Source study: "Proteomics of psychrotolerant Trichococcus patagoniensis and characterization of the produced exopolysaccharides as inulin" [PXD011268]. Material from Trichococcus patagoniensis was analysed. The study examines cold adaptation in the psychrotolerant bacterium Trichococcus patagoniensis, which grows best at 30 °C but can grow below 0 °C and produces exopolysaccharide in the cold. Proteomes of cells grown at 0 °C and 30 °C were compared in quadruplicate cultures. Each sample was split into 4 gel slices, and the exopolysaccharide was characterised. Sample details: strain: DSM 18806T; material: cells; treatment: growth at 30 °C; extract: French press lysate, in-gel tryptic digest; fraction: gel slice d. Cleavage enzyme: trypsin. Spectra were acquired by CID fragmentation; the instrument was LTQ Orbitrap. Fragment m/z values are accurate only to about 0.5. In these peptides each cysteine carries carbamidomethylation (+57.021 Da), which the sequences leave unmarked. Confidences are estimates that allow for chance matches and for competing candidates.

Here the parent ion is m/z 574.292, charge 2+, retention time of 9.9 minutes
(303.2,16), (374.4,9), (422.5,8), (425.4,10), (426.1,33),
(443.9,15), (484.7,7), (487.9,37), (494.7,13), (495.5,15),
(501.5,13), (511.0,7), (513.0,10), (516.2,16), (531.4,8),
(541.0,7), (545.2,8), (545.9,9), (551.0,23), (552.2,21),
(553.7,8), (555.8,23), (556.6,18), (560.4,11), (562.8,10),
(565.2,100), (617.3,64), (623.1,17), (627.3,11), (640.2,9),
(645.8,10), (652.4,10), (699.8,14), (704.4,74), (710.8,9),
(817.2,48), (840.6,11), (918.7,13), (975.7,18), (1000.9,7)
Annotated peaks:
303.2 y2 +QR
374.4 y3 +A
560.4 y5 +GE
617.3 y6 +G
704.4 y7 +S
817.2 y8 +L
918.7 y9 +T
975.7 y10 +G
531.4 b6
627.3 b8-H2O
565.2 precursor-H2O²⁺
Putative peptide: TAGTLSGGEAQR (confident, 99%)
PTMs: none; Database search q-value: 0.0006; Source protein: UvrABC system protein A (uvrA, A0A2T5IMH8); Residues: 483-494; Species: Trichococcus patagoniensis; Neutral mass: 1146.569 Da